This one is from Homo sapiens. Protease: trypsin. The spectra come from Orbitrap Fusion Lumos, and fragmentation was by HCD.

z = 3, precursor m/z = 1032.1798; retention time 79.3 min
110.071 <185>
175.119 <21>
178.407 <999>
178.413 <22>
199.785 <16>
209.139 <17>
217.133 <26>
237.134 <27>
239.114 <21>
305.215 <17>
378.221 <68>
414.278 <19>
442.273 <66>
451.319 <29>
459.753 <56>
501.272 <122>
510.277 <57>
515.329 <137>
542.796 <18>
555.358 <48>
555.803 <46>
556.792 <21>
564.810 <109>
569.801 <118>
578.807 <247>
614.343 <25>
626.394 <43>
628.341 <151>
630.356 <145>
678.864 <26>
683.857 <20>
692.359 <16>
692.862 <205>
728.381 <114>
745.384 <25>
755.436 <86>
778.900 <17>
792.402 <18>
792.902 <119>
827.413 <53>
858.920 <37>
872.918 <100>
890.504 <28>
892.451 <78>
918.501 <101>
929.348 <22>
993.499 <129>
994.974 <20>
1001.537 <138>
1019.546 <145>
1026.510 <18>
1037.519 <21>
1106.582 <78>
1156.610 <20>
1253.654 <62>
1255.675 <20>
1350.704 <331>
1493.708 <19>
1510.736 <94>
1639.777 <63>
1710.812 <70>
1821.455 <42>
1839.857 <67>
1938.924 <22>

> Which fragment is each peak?
175.119 (y1); 515.329 (y4); 630.356 (y5); 745.384 (y6); 892.451 (y7); 993.499 (y8); 1106.582 (y9); 1253.654 (y10); 1350.704 (y11); 1510.736 (y12); 1639.777 (y13); 1710.812 (y14); 1839.857 (y15); 1938.924 (y16); 442.273 (b1); 555.358 (b2); 626.394 (b3); 755.436 (b4); 378.221 (b4^2); 918.501 (b5); 459.753 (b5^2); 1019.546 (b6); 510.277 (b6^2); 1156.610 (b7); 578.807 (b7^2); 1255.675 (b8); 628.341 (b8^2); 692.862 (b9^2); 728.381 (b10^2); 792.902 (b11^2); 872.918 (b12^2); 994.974 (b14^2); 1493.708 (y12-NH3); 1001.537 (b6-H2O); 501.272 (b6-H2O^2); 569.801 (b7-H2O^2); 683.857 (b9-H2O^2); 414.278 (a1); 890.504 (a5); 1026.510 (precursor-NH3^3); 209.139 (int HV-CO); 237.134 (int HV); 239.114 (int TH); 110.071 (imm. H); 305.215 (tag ion)

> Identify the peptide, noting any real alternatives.
[TMTpro]-HLAEYTHVEAEC[Carbamidomethyl]PFLTFDDLLNR
Reliability: secure